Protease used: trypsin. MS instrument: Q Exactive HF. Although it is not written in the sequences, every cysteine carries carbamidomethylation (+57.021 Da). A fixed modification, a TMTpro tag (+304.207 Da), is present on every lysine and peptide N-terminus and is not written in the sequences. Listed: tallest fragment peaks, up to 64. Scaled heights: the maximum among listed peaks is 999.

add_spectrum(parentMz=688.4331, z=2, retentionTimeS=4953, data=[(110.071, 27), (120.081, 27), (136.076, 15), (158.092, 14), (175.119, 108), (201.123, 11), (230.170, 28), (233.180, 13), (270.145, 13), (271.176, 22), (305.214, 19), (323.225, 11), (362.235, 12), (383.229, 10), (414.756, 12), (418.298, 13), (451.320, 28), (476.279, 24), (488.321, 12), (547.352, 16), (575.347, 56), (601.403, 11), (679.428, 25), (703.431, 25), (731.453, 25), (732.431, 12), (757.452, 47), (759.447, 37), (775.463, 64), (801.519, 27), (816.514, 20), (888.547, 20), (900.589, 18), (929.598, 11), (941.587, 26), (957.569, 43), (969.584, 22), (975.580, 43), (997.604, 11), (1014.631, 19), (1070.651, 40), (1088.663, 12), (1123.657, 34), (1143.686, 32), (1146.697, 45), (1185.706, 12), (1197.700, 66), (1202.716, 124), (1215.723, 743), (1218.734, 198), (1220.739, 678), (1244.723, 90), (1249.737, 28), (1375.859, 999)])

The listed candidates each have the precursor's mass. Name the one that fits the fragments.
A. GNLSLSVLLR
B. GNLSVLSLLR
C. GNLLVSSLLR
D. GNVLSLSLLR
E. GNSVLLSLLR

D, GNVLSLSLLR. Count of matched b and y ions: 7 for A, 11 for B, 11 for C, 13 for D and 11 for E.

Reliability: 0.99
Assignments: 175.119 -> y1; 488.321 -> y4; 601.403 -> y5; 801.519 -> y7; 900.589 -> y8; 1014.631 -> y9; 362.235 -> b1; 476.279 -> b2; 575.347 -> b3; 775.463 -> b5; 888.547 -> b6; 975.580 -> b7; 1088.663 -> b8; 158.092 -> y1-NH3; 271.176 -> y2-NH3; 997.604 -> y9-NH3; 757.452 -> b5-H2O; 957.569 -> b7-H2O; 1070.651 -> b8-H2O; 547.352 -> a3; 679.428 -> parent-H2O²⁺; 1375.859 -> parent; 305.214 -> tag ion